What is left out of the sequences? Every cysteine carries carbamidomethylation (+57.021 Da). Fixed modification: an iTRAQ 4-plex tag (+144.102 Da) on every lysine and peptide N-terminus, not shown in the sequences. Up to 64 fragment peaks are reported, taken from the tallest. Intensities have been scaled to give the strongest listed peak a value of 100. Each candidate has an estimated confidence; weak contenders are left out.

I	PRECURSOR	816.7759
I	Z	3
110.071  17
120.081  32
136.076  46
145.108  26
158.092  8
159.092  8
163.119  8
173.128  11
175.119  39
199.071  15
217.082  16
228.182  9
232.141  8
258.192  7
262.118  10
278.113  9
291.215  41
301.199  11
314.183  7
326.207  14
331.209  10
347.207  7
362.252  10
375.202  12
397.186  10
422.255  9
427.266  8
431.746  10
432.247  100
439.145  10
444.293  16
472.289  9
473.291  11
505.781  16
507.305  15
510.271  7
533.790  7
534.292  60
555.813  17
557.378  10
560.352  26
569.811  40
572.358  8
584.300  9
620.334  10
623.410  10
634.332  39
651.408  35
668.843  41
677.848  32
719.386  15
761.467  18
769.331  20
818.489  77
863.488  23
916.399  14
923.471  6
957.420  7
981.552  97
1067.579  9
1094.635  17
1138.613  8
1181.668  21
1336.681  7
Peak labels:
- F immonium, 120.081
- Y immonium, 136.076
- intact tag, 145.108
- y1-NH3, 158.092
- y1, 175.119
- int. ES-H2O, 199.071
- int. ES, 217.082
- b1, 232.141
- int. GGF, 262.118
- int. YGG, 278.113
- y3-NH3, 314.183
- b3^2, 326.207
- y3, 331.209
- int. GGFL, 375.202
- y4-NH3, 427.266
- b5^2, 432.247
- y4, 444.293
- b6^2, 505.781
- b7^2, 534.292
- y5, 557.378
- b8^2, 569.811
- a3, 623.410
- b9^2, 634.332
- b3, 651.408
- b10-H2O^2, 668.843
- b10^2, 677.848
- y7, 761.467
- y8, 818.489
- b5, 863.488
- y9, 981.552
- b7, 1067.579
- y10, 1094.635
- b8, 1138.613
- y11, 1181.668
- b10-H2O, 1336.681
Best match: SFKPDFGAESIYGGFLLGVR 99%
Mods: only the fixed ones | Elemental formula: C110[13C]6H174N26[15N]2O30 | Error: -1.4 ppm | Observed mass: 2447.306 Da

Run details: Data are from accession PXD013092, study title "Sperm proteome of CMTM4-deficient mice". The analysed material came from Mus musculus. Conditions of this sample: material: sperm; itraq mix: Cmtm4 knockout and wild type. The sample was digested using trypsin. The instrument was Q Exactive.